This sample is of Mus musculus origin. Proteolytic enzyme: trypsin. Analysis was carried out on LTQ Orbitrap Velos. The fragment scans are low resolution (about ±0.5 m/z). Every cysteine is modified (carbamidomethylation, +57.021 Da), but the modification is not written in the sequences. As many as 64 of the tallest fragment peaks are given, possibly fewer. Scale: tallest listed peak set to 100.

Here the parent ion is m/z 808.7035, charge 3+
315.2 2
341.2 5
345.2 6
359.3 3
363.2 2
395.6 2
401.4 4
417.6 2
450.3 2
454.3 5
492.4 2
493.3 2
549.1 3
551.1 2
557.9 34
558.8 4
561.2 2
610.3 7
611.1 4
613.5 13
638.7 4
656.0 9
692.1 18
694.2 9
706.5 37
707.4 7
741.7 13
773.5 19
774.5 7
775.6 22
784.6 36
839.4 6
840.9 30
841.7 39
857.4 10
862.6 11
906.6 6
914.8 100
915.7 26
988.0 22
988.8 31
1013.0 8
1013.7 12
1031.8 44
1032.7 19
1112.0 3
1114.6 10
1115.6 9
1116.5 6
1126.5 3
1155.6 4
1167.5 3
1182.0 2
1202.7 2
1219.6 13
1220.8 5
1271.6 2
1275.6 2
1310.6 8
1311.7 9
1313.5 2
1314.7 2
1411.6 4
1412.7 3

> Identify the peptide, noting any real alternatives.
  DSCSFFIRPAEPEDCPDILR (0.99)

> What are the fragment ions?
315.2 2 ?
341.2 5 ?
345.2 6 b3-H2O
359.3 3 ?
363.2 2 b3
395.6 2 ?
401.4 4 y3
417.6 2 ?
450.3 2 b4
454.3 5 ?
492.4 2 ?
493.3 2 ?
549.1 3 ?
551.1 2 ?
557.9 34 y9++
558.8 4 ?
561.2 2 ?
610.3 7 ?
611.1 4 ?
613.5 13 y5
638.7 4 ?
656.0 9 b11++
692.1 18 ?
694.2 9 ?
706.5 37 y12++
707.4 7 ?
741.7 13 y18+++
773.5 19 y6
774.5 7 y6 isotope
775.6 22 y13-H2O++
784.6 36 y13++
839.4 6 b7-H2O
840.9 30 y14++
841.7 39 ?
857.4 10 b7
862.6 11 ?
906.6 6 b15++
914.8 100 y15++
915.7 26 ?
988.0 22 y16++
988.8 31 ?
1013.0 8 ?
1013.7 12 b8
1031.8 44 y17++
1032.7 19 ?
1112.0 3 ?
1114.6 10 y9
1115.6 9 y9 isotope
1116.5 6 ?
1126.5 3 ?
1155.6 4 ?
1167.5 3 ?
1182.0 2 ?
1202.7 2 ?
1219.6 13 ?
1220.8 5 ?
1271.6 2 ?
1275.6 2 ?
1310.6 8 b11
1311.7 9 ?
1313.5 2 ?
1314.7 2 ?
1411.6 4 y12
1412.7 3 y12 isotope

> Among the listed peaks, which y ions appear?
y3, y5, y6, y9, y12, y13, y14, y15, y16, y17 and y18.